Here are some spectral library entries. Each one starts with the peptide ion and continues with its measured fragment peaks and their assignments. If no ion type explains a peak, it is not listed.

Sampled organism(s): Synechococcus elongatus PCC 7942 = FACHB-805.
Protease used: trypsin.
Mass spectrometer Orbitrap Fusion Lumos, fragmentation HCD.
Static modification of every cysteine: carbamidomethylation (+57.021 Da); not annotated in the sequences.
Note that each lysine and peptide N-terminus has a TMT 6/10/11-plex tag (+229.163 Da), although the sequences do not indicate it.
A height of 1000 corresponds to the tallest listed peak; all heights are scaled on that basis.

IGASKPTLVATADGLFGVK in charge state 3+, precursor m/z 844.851
'120.081' '173' <immonium F>;
'230.171' '1000' <tag ion>;
'315.260' '175' <a1>;
'343.254' '331' <b1>;
'376.276' '512' <y1>;
'458.305' '242' <b5^2>;
'471.312' '79' <b3>;
'475.345' '88' <y2>;
'532.366' '395' <y3>;
'557.356' '177' <b7^2>;
'613.898' '500' <b8^2>;
'663.432' '363' <b9^2>;
'663.934' '372' <b9^2+i>;
'679.435' '396' <y4>;
'698.951' '311' <b10^2>;
'749.474' '199' <b11^2>;
'784.997' '91' <b12^2>;
'838.848' '116' <prec-H2O^3>;
'842.505' '292' <b13^2>;
'849.541' '297' <y6>;
'871.018' '224' <b14^2>;
'915.608' '102' <b5>;
'927.561' '138' <b15^2>;
'964.567' '118' <y7>;
'1035.602' '137' <y8>;
'1095.651' '105' <y18^2>;
'1136.651' '161' <y9>;
'1207.686' '251' <y10>;
'1306.752' '90' <y11>
Posterior probability: 0.99

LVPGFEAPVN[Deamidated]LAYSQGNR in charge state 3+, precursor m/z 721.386
'112.087' '31' <immonium R-NH3>;
'120.081' '730' <immonium F>;
'136.076' '102' <immonium Y>;
'141.102' '40' <int AP-CO>;
'155.081' '46' <int PG>;
'158.092' '33' <y1-NH3>;
'169.097' '69' <int AP>;
'169.133' '405' <int VP-CO>;
'175.119' '150' <y1>;
'197.128' '130' <int VP>;
'201.087' '32' <int EA>;
'201.124' '52' <int N[Deamidated]L-CO>;
'229.118' '39' <int N[Deamidated]L>;
'230.170' '125' <tag ion>;
'272.135' '38' <y2-NH3>;
'277.118' '74' <int FE>;
'300.156' '43' <int N[Deamidated]LA>;
'302.150' '49' <int PGF>;
'312.155' '694' <int PVN[Deamidated]>;
'315.259' '74' <a1>;
'329.157' '40' <y3-NH3>;
'343.254' '346' <b1>;
'346.183' '84' <y3>;
'383.192' '115' <int APVN[Deamidated]>;
'414.327' '103' <a2>;
'425.239' '84' <int PVN[Deamidated]L>;
'431.192' '118' <int PGFE>;
'442.323' '1000' <b2>;
'457.215' '43' <y4-NH3>;
'474.241' '85' <y4>;
'496.276' '50' <int PVN[Deamidated]LA>;
'502.229' '49' <int PGFEA>;
'544.246' '44' <y5-NH3>;
'561.274' '304' <y5>;
'596.397' '706' <b4>;
'610.307' '33' <y11^2>;
'707.309' '41' <y6-NH3>;
'715.470' '125' <a5>;
'724.337' '504' <y6>;
'743.465' '500' <b5>;
'795.374' '480' <y7>;
'844.512' '96' <a6>;
'872.507' '518' <b6>;
'908.458' '278' <y8>;
'915.551' '79' <a7>;
'943.544' '585' <b7>;
'1023.484' '534' <y9>;
'1122.553' '216' <y10>;
'1202.587' '35' <y11-NH3>;
'1219.605' '483' <y11>;
'1254.691' '66' <b10>;
'1290.646' '47' <y12>
Posterior probability: 0.99

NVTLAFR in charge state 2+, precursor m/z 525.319
'112.087' '174' <immonium R-NH3>;
'120.081' '193' <immonium F>;
'158.093' '243' <y1-NH3>;
'175.119' '1000' <y1>;
'230.171' '879' <tag ion>;
'305.161' '93' <y2-NH3>;
'344.214' '77' <b1>;
'443.283' '67' <b2>;
'544.330' '153' <b3>;
'607.356' '53' <y5>;
'657.414' '145' <b4>;
'706.424' '71' <y6>;
'728.451' '174' <b5>
Posterior probability: 0.99

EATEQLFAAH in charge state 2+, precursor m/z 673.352
'110.071' '401' <immonium H>;
'120.081' '265' <immonium F>;
'156.077' '1000' <y1>;
'209.103' '66' <y2-H2O>;
'227.114' '397' <y2>;
'230.170' '753' <tag ion>;
'298.151' '114' <y3>;
'359.213' '76' <b1>;
'430.249' '77' <b2>;
'531.297' '142' <b3>;
'660.342' '251' <b4>;
'788.398' '595' <b5>;
'873.496' '79' <a6>;
'901.482' '469' <b6>;
'1048.553' '239' <b7>;
'1119.582' '135' <b8>;
'1190.618' '120' <b9>
Posterior probability: 0.99